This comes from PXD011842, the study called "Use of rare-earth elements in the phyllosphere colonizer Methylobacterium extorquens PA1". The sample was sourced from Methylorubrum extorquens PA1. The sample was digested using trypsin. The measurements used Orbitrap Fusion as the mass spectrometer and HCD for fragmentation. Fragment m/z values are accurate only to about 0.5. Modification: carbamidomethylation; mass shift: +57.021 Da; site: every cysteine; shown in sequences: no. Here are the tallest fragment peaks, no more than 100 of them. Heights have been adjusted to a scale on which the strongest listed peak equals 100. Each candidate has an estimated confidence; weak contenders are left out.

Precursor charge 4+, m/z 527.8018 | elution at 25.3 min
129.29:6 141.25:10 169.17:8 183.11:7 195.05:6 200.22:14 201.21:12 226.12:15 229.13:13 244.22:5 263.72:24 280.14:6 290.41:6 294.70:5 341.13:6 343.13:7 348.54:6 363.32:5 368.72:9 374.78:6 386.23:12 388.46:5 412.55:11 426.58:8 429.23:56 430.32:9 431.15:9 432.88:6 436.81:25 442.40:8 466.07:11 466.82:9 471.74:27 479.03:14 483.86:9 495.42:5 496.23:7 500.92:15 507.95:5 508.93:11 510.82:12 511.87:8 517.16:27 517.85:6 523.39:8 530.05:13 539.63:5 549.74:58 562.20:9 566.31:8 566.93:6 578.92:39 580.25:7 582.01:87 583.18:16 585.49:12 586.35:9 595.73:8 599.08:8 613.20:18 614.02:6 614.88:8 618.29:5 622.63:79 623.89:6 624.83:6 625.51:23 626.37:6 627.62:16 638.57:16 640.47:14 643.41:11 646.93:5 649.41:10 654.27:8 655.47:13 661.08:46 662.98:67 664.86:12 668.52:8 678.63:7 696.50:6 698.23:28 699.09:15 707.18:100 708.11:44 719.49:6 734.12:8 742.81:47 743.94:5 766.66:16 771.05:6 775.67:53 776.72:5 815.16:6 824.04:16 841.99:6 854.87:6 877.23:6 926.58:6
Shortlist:
1. [+43.0058]-RGTAPVAPQRPTPPARPAPK (80%)
Neutral mass: 2107.178 Da
Peak labels: 244.22 is y2, 707.18 is y13 2+, 742.81 is y14 2+, 926.58 is y18 2+, 200.22 is b1, 429.23 is b4, 263.72 is b5 2+, 625.51 is b6, 696.50 is b7, 638.57 is b12 2+, 771.05 is b15 2+, 622.63 is b18 3+, 226.12 is y2-H2O, 341.13 is b3-NH3, 229.13 is a2, 523.39 is prec-H2O 4+, 430.32 is b4 iso1, 626.37 is b6 iso1